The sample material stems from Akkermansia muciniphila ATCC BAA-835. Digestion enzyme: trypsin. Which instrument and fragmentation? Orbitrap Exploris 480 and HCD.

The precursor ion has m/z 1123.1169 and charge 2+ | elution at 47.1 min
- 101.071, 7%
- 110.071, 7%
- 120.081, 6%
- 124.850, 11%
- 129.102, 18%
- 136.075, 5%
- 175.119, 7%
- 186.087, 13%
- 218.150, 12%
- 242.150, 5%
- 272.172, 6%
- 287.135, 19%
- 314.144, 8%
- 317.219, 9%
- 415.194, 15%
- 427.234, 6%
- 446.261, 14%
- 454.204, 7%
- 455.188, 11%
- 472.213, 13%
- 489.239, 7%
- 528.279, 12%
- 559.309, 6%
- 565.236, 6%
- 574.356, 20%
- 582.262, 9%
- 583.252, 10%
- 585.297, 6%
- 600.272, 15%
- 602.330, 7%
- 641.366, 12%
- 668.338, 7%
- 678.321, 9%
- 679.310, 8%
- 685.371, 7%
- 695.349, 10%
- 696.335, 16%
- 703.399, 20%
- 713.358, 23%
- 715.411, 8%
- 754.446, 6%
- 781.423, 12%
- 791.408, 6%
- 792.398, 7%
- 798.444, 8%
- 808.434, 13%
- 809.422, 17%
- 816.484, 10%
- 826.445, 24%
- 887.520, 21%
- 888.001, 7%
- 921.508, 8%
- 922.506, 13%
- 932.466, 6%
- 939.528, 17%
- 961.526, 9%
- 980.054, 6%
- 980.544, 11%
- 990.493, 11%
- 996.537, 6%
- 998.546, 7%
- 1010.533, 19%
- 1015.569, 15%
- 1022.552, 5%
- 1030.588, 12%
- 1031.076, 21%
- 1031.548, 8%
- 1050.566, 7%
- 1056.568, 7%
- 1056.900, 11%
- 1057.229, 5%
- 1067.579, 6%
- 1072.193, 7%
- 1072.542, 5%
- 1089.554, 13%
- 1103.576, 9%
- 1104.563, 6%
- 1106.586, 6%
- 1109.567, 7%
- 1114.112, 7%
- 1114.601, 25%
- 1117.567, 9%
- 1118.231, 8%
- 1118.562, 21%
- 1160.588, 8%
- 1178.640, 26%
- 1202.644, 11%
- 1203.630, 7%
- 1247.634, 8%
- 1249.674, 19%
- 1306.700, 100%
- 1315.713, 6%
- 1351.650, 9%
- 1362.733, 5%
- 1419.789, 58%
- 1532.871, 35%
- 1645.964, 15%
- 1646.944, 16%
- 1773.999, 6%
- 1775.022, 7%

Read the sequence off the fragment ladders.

The precursor is at m/z 1123.1169, its charge is 2+, and its neutral mass is 2244.219 Da.

Beginning at water plus a proton (19.018), read the y ions from the C-terminus:
y2 218.150: +199.132 = a gap that could be A + K
y3 317.219: +99.069 = V
y4 446.261: +129.042 = E
y5 574.356: +128.095 = K
y6 703.399: +129.043 = E
y7 816.484: +113.085 = L/I
y8 887.520: +71.036 = A
y9 1015.569: +128.049 = Q
y10 1178.640: +163.071 = Y
y11 1249.674: +71.034 = A
y12 1306.700: +57.026 = G
y13 1419.789: +113.089 = L/I
y14 1532.871: +113.082 = L/I
y15 1645.964: +113.093 = L/I
MH+ minus the last y ion: 599.26 = residues left unassigned

b ladder, starting at 1.007 for a proton, read from the N-terminus:
b2 186.087: +185.080 = a gap that could be A + N, or G + Q
b3 287.135: +101.048 = T
b5 472.213: +185.078 = a gap that could be A + N, or G + Q
b6 600.272: +128.059 = Q
b7 713.358: +113.086 = L/I
b8 826.445: +113.087 = L/I
b9 939.528: +113.083 = L/I
b10 996.537: +57.009 = G
b11 1067.579: +71.042 = A

That gives {185.080}T{185.078}QLLLGAYQALEKEV{199.132}; these steps do not settle the rest. Each L may be isoleucine.

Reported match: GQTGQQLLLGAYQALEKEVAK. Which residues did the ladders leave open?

Gap 185.080 -> GQ (185.080)
Gap 185.078 -> GQ (185.080)
Gap 199.132 -> AK (199.132)
Whole peptide: calculated 2244.211 Da, measured 2244.219.

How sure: 99%
Peak annotations:
mz,ion
101.07,immonium Q
129.10,y1-H2O
136.08,immonium Y
186.09,b2
218.15,y2
242.15,int(QL)
287.14,b3
314.14,int(GQQ)
317.22,y3
415.19,int(QTGQ)
446.26,y4
454.20,b5-H2O
455.19,b5-NH3
472.21,b5
574.36,y5
582.26,b6-H2O
583.25,b6-NH3
600.27,b6
695.35,b7-H2O
696.34,b7-NH3
703.40,y6
713.36,b7
798.44,a8
808.43,b8-H2O
809.42,b8-NH3
816.48,y7
826.45,b8
887.52,y8
921.51,b9-H2O
922.51,b9-NH3
939.53,b9
980.05,y18^2+
996.54,b10
998.55,y9-NH3
1015.57,y9
1050.57,b11-NH3
1067.58,b11
1114.11,precursor-H2O^2+
1114.60,precursor-NH3^2+
1178.64,y10
1249.67,y11
1306.70,y12
1419.79,y13
1532.87,y14
1645.96,y15
1774.00,y16